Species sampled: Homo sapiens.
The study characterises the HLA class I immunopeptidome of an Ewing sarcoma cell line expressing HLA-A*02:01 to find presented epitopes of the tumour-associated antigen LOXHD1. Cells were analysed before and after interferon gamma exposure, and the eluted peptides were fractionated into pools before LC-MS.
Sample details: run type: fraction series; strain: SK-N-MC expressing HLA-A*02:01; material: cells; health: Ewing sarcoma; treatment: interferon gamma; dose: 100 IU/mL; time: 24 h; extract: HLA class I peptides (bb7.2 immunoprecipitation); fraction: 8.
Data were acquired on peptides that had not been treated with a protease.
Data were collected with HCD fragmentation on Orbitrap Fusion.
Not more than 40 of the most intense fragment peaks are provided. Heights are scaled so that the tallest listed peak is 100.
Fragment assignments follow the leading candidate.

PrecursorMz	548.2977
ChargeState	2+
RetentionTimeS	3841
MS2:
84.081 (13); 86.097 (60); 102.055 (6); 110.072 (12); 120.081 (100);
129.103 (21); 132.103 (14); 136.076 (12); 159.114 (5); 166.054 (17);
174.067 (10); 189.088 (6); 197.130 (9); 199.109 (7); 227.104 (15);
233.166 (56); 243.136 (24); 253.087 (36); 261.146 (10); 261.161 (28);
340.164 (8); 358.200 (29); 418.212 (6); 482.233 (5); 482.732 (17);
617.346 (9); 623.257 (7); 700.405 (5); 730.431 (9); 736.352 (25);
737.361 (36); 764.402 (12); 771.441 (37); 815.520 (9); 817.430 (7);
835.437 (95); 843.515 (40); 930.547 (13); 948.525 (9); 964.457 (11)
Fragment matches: 166.054 -> y1 +M(ox); 253.087 -> y2 +S; 764.402 -> y6; 835.437 -> y7 +A; 948.525 -> y8 +L; 261.161 -> b2 +FL; 617.346 -> b5 +AER; 730.431 -> b6 +I; 843.515 -> b7 +I; 930.547 -> b8 +S; 189.088 -> y2-CH4SO; 700.405 -> y6-CH4SO; 771.441 -> y7-CH4SO; 817.430 -> y7-H2O; 233.166 -> a2; 815.520 -> a7; 86.097 -> imm. L/I; 102.055 -> imm. E; 120.081 -> imm. F
Putative IDs:
#1 FLAERIISM(ox)	near certain, 99%
Mods: oxidation on M9; Chemical formula: C49H82N12O14S; Mass error: +1.3 ppm; Share of listed intensity explained: 65%; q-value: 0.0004; From protein: Ubiquitin conjugation factor E4 A (UBE4A, Q14139)